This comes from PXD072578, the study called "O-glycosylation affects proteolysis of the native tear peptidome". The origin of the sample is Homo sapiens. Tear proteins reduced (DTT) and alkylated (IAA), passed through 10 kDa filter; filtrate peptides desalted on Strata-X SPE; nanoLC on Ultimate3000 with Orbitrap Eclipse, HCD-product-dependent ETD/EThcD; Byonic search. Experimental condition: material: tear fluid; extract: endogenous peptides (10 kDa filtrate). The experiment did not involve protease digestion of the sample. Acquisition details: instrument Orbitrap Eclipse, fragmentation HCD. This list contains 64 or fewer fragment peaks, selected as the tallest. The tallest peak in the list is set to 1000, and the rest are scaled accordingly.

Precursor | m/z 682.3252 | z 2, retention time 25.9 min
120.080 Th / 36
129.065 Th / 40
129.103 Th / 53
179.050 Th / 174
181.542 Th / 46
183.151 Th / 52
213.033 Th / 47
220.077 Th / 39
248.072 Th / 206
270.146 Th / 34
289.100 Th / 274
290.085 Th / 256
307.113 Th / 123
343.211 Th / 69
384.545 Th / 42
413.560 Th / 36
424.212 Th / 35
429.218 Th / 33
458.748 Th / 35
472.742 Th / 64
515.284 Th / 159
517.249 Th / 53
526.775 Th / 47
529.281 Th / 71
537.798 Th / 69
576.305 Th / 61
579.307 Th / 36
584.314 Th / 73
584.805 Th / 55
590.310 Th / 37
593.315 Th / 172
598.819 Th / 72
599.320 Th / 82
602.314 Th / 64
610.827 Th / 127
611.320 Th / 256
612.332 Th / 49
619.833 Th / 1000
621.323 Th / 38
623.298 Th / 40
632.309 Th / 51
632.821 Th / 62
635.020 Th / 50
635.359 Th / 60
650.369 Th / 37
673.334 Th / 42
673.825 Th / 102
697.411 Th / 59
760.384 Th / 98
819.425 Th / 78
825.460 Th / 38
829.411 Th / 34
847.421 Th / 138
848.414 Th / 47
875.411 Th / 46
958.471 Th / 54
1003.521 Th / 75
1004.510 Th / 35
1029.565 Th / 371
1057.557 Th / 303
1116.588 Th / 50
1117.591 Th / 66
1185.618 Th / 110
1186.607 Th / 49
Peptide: SC[Carbamidomethyl]IKRDSPIQC[Carbamidomethyl]
Posterior probability: 99%
Elemental formula: C54H94N18O19S2
Monoisotopic mass: 1362.6384 Da
Mass error: -1.9 ppm
Bond coverage: 8 of 10
Taxon: Homo sapiens
Precursor neutral mass: 1362.636 Da
Residues whose order the peaks leave open: S1-C2, R5-D6
Fragment ions:
120.080 Th / 36 [unassigned]
129.065 Th / 40 [unassigned]
129.103 Th / 53 [unassigned]
179.050 Th / 174 [y1]
181.542 Th / 46 [unassigned]
183.151 Th / 52 [unassigned]
213.033 Th / 47 [unassigned]
220.077 Th / 39 [a2]
248.072 Th / 206 [b2]
270.146 Th / 34 [unassigned]
289.100 Th / 274 [y2-H2O]
290.085 Th / 256 [y2-NH3]
307.113 Th / 123 [y2]
343.211 Th / 69 [unassigned]
384.545 Th / 42 [unassigned]
413.560 Th / 36 [unassigned]
424.212 Th / 35 [b7^2+]
429.218 Th / 33 [unassigned]
458.748 Th / 35 [unassigned]
472.742 Th / 64 [b8^2+]
515.284 Th / 159 [unassigned]
517.249 Th / 53 [y4]
526.775 Th / 47 [unassigned]
529.281 Th / 71 [b9^2+]
537.798 Th / 69 [unassigned]
576.305 Th / 61 [unassigned]
579.307 Th / 36 [unassigned]
584.314 Th / 73 [b10-H2O^2+]
584.805 Th / 55 [b10-NH3^2+]
590.310 Th / 37 [unassigned]
593.315 Th / 172 [b10^2+]
598.819 Th / 72 [unassigned]
599.320 Th / 82 [unassigned]
602.314 Th / 64 [unassigned]
610.827 Th / 127 [unassigned]
611.320 Th / 256 [unassigned]
612.332 Th / 49 [unassigned]
619.833 Th / 1000 [unassigned]
621.323 Th / 38 [unassigned]
623.298 Th / 40 [unassigned]
632.309 Th / 51 [unassigned]
632.821 Th / 62 [unassigned]
635.020 Th / 50 [unassigned]
635.359 Th / 60 [unassigned]
650.369 Th / 37 [unassigned]
673.334 Th / 42 [precursor-H2O^2+]
673.825 Th / 102 [precursor-NH3^2+]
697.411 Th / 59 [unassigned]
760.384 Th / 98 [b6]
819.425 Th / 78 [a7]
825.460 Th / 38 [unassigned]
829.411 Th / 34 [b7-H2O]
847.421 Th / 138 [b7]
848.414 Th / 47 [unassigned]
875.411 Th / 46 [y7]
958.471 Th / 54 [unassigned]
1003.521 Th / 75 [y8]
1004.510 Th / 35 [unassigned]
1029.565 Th / 371 [a9]
1057.557 Th / 303 [b9]
1116.588 Th / 50 [y9]
1117.591 Th / 66 [y9 iso1]
1185.618 Th / 110 [b10]
1186.607 Th / 49 [unassigned]